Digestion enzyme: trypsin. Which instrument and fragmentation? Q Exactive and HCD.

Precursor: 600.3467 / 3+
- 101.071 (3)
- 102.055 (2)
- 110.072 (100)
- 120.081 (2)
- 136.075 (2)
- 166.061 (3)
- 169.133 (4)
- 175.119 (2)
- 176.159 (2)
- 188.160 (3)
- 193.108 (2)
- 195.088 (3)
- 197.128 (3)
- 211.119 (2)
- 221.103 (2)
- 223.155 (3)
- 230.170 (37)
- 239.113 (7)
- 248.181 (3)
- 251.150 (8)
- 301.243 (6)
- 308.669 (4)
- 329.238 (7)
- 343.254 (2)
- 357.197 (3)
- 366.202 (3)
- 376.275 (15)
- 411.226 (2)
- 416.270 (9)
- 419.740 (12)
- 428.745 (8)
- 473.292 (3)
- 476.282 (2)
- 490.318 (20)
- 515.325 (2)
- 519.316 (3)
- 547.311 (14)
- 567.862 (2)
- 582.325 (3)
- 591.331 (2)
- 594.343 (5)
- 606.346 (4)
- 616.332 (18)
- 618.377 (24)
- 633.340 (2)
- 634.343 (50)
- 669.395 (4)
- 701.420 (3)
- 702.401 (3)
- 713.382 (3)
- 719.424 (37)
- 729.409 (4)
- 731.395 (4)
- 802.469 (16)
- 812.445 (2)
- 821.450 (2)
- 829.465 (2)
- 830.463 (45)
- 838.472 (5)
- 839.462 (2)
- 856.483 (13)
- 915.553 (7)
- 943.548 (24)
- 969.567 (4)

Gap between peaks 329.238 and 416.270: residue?
Gap 87.032: serine (S), residue mass 87.032.

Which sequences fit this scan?
* [TMT6plex]-VSMSPVLHTQNK[TMT6plex] | very strong

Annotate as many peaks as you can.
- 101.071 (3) [imm. Q]
- 102.055 (2) [?]
- 110.072 (100) [imm. H]
- 120.081 (2) [?]
- 136.075 (2) [?]
- 166.061 (3) [?]
- 169.133 (4) [int. PV-CO]
- 175.119 (2) [?]
- 176.159 (2) [?]
- 188.160 (3) [?]
- 193.108 (2) [?]
- 195.088 (3) [?]
- 197.128 (3) [int. PV]
- 211.119 (2) [int. HT-CO]
- 221.103 (2) [int. HT-H2O]
- 223.155 (3) [int. LH-CO]
- 230.170 (37) [whole tag]
- 239.113 (7) [int. HT]
- 248.181 (3) [?]
- 251.150 (8) [int. LH]
- 301.243 (6) [a1]
- 308.669 (4) [?]
- 329.238 (7) [b1]
- 343.254 (2) [?]
- 357.197 (3) [?]
- 366.202 (3) [?]
- 376.275 (15) [y1]
- 411.226 (2) [?]
- 416.270 (9) [b2]
- 419.740 (12) [y5-H2O²⁺]
- 428.745 (8) [y5²⁺]
- 473.292 (3) [y2-NH3]
- 476.282 (2) [y6-H2O²⁺]
- 490.318 (20) [y2]
- 515.325 (2) [?]
- 519.316 (3) [a3]
- 547.311 (14) [b3]
- 567.862 (2) [?]
- 582.325 (3) [b9-H2O²⁺]
- 591.331 (2) [b9²⁺]
- 594.343 (5) [p-H2O³⁺]
- 606.346 (4) [a4]
- 616.332 (18) [b4-H2O]
- 618.377 (24) [y3]
- 633.340 (2) [?]
- 634.343 (50) [b4]
- 669.395 (4) [?]
- 701.420 (3) [y4-H2O]
- 702.401 (3) [y4-NH3]
- 713.382 (3) [b5-H2O]
- 719.424 (37) [y4]
- 729.409 (4) [?]
- 731.395 (4) [b5]
- 802.469 (16) [a6]
- 812.445 (2) [?]
- 821.450 (2) [?]
- 829.465 (2) [?]
- 830.463 (45) [b6]
- 838.472 (5) [y5-H2O]
- 839.462 (2) [y5-NH3]
- 856.483 (13) [y5]
- 915.553 (7) [a7]
- 943.548 (24) [b7]
- 969.567 (4) [y6]

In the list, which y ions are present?
y1, y2, y3, y4, y5 and y6.

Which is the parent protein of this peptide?
Nuclear pore membrane glycoprotein 210 (NUP210, Q8TEM1), residues 1379 to 1390.

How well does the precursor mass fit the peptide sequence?
m/z (calc) = 600.3465; error = +0.3 ppm.

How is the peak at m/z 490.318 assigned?
The identity of the m/z 490.318 peak is y2: the last 2 residues (NK), charge 1+.